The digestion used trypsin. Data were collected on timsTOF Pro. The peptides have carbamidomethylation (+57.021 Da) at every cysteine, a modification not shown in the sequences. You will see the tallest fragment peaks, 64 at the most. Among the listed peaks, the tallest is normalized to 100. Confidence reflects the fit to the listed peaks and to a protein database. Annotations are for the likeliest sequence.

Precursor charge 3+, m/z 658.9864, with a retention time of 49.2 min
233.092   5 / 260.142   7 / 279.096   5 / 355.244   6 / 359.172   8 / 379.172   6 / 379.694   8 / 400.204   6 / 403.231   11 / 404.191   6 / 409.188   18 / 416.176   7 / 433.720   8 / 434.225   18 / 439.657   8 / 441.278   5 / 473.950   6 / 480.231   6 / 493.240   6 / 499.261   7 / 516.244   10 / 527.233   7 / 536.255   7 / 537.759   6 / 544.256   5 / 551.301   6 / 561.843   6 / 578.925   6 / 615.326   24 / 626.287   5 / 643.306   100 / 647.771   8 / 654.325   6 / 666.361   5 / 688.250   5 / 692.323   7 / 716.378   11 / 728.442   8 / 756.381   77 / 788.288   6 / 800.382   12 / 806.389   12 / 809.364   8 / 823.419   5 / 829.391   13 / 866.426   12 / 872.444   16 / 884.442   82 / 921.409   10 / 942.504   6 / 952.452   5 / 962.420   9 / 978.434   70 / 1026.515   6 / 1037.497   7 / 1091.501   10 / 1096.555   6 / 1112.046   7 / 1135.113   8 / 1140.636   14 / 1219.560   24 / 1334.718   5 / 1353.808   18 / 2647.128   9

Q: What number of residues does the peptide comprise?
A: 16 amino acid residues.

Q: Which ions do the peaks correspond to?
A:
- 260.142: y2-H2O
- 279.096: internal YD
- 409.188: y3
- 480.231: y4
- 499.261: y8++
- 527.233: b4-NH3
- 544.256: b4
- 626.287: b5-NH3
- 643.306: y5
- 756.381: y6
- 800.382: y13-H2O++
- 806.389: b6
- 866.426: y14++
- 884.442: y7
- 921.409: b7
- 978.434: b8
- 1037.497: y9-NH3
- 1091.501: b9
- 1219.560: b10

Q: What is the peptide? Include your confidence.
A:
  KDNWVYDGIQIYAMMK (almost certain)

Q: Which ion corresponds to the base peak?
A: What appears at m/z 643.306 is y5, namely the last 5 residues (YAMMK), charge 1+.

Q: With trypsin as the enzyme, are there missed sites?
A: 1, located after K1.